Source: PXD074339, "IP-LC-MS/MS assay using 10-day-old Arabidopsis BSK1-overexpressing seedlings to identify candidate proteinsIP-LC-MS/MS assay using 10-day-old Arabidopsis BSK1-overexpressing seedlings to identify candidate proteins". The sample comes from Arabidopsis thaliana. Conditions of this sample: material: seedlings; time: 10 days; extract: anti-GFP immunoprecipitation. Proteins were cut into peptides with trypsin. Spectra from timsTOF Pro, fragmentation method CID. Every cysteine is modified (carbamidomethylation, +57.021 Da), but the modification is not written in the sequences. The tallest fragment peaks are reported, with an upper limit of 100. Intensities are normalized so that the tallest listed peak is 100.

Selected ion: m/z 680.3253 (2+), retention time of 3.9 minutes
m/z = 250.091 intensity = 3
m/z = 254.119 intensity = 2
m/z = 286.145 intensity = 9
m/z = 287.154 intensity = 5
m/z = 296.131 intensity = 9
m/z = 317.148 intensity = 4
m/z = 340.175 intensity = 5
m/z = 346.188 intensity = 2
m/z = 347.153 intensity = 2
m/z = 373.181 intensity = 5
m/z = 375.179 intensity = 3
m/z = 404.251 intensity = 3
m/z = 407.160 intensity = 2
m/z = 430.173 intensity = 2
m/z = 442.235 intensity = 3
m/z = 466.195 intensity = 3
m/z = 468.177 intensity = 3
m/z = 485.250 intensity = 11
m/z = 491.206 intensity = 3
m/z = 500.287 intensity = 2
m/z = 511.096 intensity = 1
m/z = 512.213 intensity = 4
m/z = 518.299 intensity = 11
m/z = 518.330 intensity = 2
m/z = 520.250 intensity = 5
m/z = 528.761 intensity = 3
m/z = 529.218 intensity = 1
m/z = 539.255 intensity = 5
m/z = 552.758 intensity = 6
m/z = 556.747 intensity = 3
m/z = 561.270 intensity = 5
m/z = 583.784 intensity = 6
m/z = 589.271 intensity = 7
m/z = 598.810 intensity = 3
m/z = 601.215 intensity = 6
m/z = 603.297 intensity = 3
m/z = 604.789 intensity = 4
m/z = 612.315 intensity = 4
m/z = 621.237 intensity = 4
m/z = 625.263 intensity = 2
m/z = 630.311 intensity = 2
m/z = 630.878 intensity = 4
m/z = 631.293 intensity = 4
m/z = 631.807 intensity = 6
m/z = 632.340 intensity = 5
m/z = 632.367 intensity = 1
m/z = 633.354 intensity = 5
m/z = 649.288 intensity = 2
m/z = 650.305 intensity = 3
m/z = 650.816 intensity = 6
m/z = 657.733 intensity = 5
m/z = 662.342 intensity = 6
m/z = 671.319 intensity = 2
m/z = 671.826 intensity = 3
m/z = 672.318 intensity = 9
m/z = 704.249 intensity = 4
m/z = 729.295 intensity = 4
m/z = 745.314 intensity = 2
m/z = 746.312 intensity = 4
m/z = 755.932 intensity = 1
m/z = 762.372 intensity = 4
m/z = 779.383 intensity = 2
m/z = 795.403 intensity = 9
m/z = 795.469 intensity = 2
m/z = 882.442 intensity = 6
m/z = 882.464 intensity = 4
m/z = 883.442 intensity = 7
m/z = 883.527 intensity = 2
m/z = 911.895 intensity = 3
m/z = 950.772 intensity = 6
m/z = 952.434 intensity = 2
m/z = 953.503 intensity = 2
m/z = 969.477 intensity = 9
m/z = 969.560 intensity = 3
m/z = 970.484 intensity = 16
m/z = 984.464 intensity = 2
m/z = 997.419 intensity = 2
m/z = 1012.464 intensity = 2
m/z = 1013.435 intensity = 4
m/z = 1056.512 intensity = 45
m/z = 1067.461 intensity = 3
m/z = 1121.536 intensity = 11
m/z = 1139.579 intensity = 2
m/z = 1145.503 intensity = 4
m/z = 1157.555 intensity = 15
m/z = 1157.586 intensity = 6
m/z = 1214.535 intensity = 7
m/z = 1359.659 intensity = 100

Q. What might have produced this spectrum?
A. TTTSSSYNNKEK (very strong, 99%)

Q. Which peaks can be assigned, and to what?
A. 286.145 [b_3-H2O+] | 373.181 [b_4-H2O+] | 404.251 [y_3+] | 500.287 [y_4-H2O+] | 518.299 [y_4+] | 520.250 [y_9-NH3++] | 528.761 [y_9++] | 632.340 [y_5+] | 671.319 [precursor-H2O++] | 671.826 [precursor-NH3++] | 795.403 [y_6+] | 882.442 [y_7+] | 883.442 [y_7+ isotope] | 952.434 [y_8-NH3+] | 969.477 [y_8+] | 1056.512 [y_9+] | 1067.461 [b_10-NH3+] | 1157.555 [y_10+] | 1359.659 [precursor+]

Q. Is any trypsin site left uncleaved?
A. 1, located after K10.